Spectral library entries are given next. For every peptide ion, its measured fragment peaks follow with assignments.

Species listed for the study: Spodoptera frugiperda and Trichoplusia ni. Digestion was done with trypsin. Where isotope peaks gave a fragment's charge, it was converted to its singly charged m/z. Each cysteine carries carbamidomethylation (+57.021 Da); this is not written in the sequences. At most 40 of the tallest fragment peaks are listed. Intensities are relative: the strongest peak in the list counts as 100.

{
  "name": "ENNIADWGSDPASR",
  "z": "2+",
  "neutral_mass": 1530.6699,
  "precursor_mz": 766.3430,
  "mz": [110.073,120.082,129.102,130.087,136.076,147.113,175.119,200.139,201.123,208.071,215.139,226.082,228.134,229.095,235.107,244.093,244.164,258.145,262.150,263.103,276.155,323.098,329.225,340.125,341.112,358.135,376.187,377.189,389.240,391.161,408.187,413.214,425.215,430.241,453.210,456.293,689.321,875.400,990.426,1061.462],
  "intensity": [7.4,8.7,12.8,5.4,12.3,10.4,19.1,7.6,5.8,4.4,7.3,11.8,4.4,4.0,4.7,22.5,3.8,5.6,5.3,18.9,6.2,7.8,5.4,20.2,3.6,21.4,7.1,10.3,9.3,5.4,4.9,7.1,9.0,100.0,4.4,6.9,19.4,32.0,17.4,34.2],
  "annotation": ["","","","","","","y1","internal NI-CO","","","","b2-H2O","internal NI","","","b2","","","y2","","","","","b3-H2O","b3-NH3","b3","","","","","","y4-NH3","","y4","b4-H2O","","y7","y8","y9","y10"]
}
P(correct): 99%

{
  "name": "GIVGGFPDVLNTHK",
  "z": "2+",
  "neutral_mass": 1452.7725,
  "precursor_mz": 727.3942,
  "mz": [110.071,120.081,129.102,130.086,136.076,143.118,147.113,157.133,158.092,169.133,171.113,175.119,185.128,186.087,197.128,201.123,213.086,214.118,272.171,284.159,299.171,312.154,333.189,383.239,385.218,499.263,505.263,569.340,612.346,622.316,711.417,725.397,777.386,822.448,826.443,905.478,923.493,1040.598,1184.606,1257.599],
  "intensity": [39.3,89.1,37.7,15.1,39.8,54.2,23.2,31.8,22.5,44.5,39.0,32.5,19.9,22.9,20.4,12.7,12.7,17.0,13.8,29.6,10.5,21.2,15.8,11.2,10.9,13.9,11.1,56.1,14.8,9.9,20.4,10.9,11.0,11.8,11.2,14.9,100.0,11.3,22.8,12.5],
  "annotation": ["immonium H","immonium F","y1-H2O","y1-NH3","","a2","y1","","","","b2","","","","","","internal PD","internal VGG","","","","internal PDV","","","y3","y4","","","y5","","y6","","","","y7","y8-H2O","y8","","y11",""]
}
P(correct): 99%

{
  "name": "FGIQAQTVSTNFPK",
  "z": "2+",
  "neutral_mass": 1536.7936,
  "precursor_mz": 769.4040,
  "mz": [120.081,129.102,130.086,131.118,143.118,147.113,159.092,171.113,172.107,182.093,200.103,205.097,226.155,242.150,244.166,299.171,303.129,311.135,318.181,335.208,391.234,394.171,446.241,450.198,505.279,589.336,606.326,676.363,693.356,792.425,861.449,893.473,1003.520,1004.508,1021.532,1092.569,1202.616,1203.604,1220.626,1535.840],
  "intensity": [50.6,22.2,10.5,13.2,42.8,26.8,14.1,26.0,10.9,10.6,24.9,43.6,20.6,30.2,100.0,26.8,11.6,16.2,28.7,16.2,31.1,15.8,12.3,14.4,18.4,41.1,19.8,14.8,62.2,28.4,16.7,46.5,10.5,21.1,29.5,52.5,16.5,16.4,12.8,18.5],
  "annotation": ["immonium F","y1-H2O","y1-NH3","","internal GI-CO","y1","","internal GI","internal QA-CO","","internal QA","b2","y2-H2O","internal IQ","y2","internal GIQ","internal STN","","b3","","y3","","b4","internal STNF","y4","","y5","","y6","y7","","y8","y9-H2O","y9-NH3","y9","y10","y11-H2O","y11-NH3","y11",""]
}
P(correct): 99%

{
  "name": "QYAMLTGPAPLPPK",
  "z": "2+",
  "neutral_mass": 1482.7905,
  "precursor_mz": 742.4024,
  "mz": [110.072,120.081,129.102,130.087,136.076,147.113,175.119,185.165,211.144,212.103,226.155,244.166,246.124,247.108,264.135,274.119,275.102,292.129,318.145,323.208,327.167,341.219,345.156,346.139,363.166,401.182,476.196,477.181,537.304,551.356,719.446,747.344,776.467,877.514,915.438,990.598,1097.581,1121.640,1125.576,1192.679],
  "intensity": [8.3,9.0,8.4,4.3,9.8,9.2,5.6,5.3,3.9,5.5,3.7,22.0,8.4,17.6,24.9,6.8,5.5,13.5,4.3,7.5,4.0,100.0,8.2,23.8,22.1,12.7,4.6,5.9,4.3,12.2,7.5,3.6,17.4,24.3,7.3,12.4,4.7,7.4,7.1,10.8],
  "annotation": ["","","y1-H2O","y1-NH3","immonium Y","y1","","","internal PL","","y2-H2O","y2","","","a2","b2-H2O","b2-NH3","b2","","y3-H2O","internal TGPA","y3","b3-H2O","b3-NH3","b3","","b4-H2O","b4-NH3","","y5","y7","b7-H2O","y8","y9","b9-H2O","y10","","y11","b11-H2O","y12"]
}
P(correct): 99%

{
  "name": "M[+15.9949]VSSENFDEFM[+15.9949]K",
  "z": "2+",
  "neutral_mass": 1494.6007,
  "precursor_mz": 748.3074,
  "mz": [110.072,110.097,120.081,127.087,129.102,130.032,130.087,136.076,147.077,147.113,148.043,155.118,175.119,183.113,219.116,230.150,247.111,267.116,270.145,294.148,327.202,334.143,377.219,392.146,397.227,441.217,488.250,506.260,570.258,621.288,685.284,719.375,768.354,832.351,882.398,946.395,1011.442,1098.474,1185.507,1249.504],
  "intensity": [6.6,6.2,13.3,6.9,12.5,5.6,6.9,12.6,4.8,11.4,3.9,38.8,4.0,10.9,100.0,4.8,27.5,6.8,7.9,12.7,6.9,9.8,8.8,3.8,5.4,9.7,3.8,6.6,6.5,6.6,5.7,15.9,4.9,4.1,8.4,4.7,4.0,9.4,24.4,9.6],
  "annotation": ["","","immonium F","","y1-H2O","","y1-NH3","","","y1","","","","b2-CH4SO","a2","y2-CH4SO","b2","","b3-CH4SO","y2","","b3","y3-CH4SO","internal FDE","","y3","","y4-CH4SO","y4","y5-CH4SO","y5","","y6-CH4SO","y6","y7-CH4SO","y7","y8-CH4SO","y9-CH4SO","y10-CH4SO","y10"]
}
P(correct): 99%

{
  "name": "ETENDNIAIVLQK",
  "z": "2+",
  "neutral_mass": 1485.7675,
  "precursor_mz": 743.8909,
  "mz": [110.072,120.081,129.102,130.086,136.076,140.071,147.113,175.119,185.092,185.128,185.165,195.076,196.145,197.129,203.103,213.087,213.160,214.155,226.083,230.077,231.098,242.150,257.161,258.145,274.187,275.170,284.198,388.256,487.324,571.199,600.408,660.369,671.445,784.528,798.322,846.432,917.470,1018.518,1133.544,1246.630],
  "intensity": [33.5,35.4,49.6,36.1,38.3,34.3,61.4,39.7,46.4,19.7,24.9,37.3,22.9,30.4,34.9,64.3,22.7,44.7,25.4,20.2,23.7,56.8,39.0,72.3,100.0,58.3,35.9,95.3,88.6,22.4,39.5,21.1,84.6,19.0,29.0,41.4,25.4,30.0,27.2,27.1],
  "annotation": ["","","y1-H2O","y1-NH3","","","y1","","","internal IA","internal IV-CO","","","","a2","b2-H2O","internal IV","internal LQ-CO","","internal ND","b2","internal LQ","y2-H2O","y2-NH3","","y2","internal AIV","y3","y4","b5-H2O","y5","","y6","y7","b7-H2O","","","","",""]
}
P(correct): 99%